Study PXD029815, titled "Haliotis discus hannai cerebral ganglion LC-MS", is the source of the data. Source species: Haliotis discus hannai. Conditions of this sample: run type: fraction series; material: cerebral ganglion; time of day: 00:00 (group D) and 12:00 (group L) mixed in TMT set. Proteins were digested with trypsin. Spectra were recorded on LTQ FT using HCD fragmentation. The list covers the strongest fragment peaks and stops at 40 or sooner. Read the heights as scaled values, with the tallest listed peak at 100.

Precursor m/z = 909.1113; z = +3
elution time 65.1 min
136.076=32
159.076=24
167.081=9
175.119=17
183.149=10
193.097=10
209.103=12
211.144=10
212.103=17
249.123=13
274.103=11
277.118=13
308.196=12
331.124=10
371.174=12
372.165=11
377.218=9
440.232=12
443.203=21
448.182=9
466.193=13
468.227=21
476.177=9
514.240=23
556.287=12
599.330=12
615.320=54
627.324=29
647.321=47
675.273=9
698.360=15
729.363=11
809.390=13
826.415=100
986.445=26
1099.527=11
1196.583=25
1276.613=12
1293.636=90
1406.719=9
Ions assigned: 175.119 is y1, 615.320 is y6, 729.363 is y7, 826.415 is y8, 986.445 is y9, 1099.527 is y10, 1196.583 is y11, 1293.636 is y12, 647.321 is y12 2+, 1406.719 is y13, 159.076 is b2, 274.103 is b3, 331.124 is b4, 809.390 is y8-NH3, 1276.613 is y12-NH3, 476.177 is b5-H2O, 675.273 is b7-H2O, 183.149 is int(LP-CO), 209.103 is int(HA), 211.144 is int(LP), 212.103 is int(PN), 308.196 is int(LPP), 371.174 is int(PLC(+57.02)), 372.165 is int(SFH), 443.203 is int(ASFH), 468.227 is int(PPLC(+57.02)), 136.076 is Imm-Y
Best match: SADGYQAIASFHALPPLC(+57.02)PNPSAANR
Confidence in the match: 0.90
Modifications: carbamidomethylation on C18
Elemental formula: C119H181N35O37S
Theoretical neutral mass: 2724.3078 Da
Share of listed intensity explained: 78%
Cleavages seen: 12 of 25
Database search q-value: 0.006
Precursor neutral mass: 2724.312 Da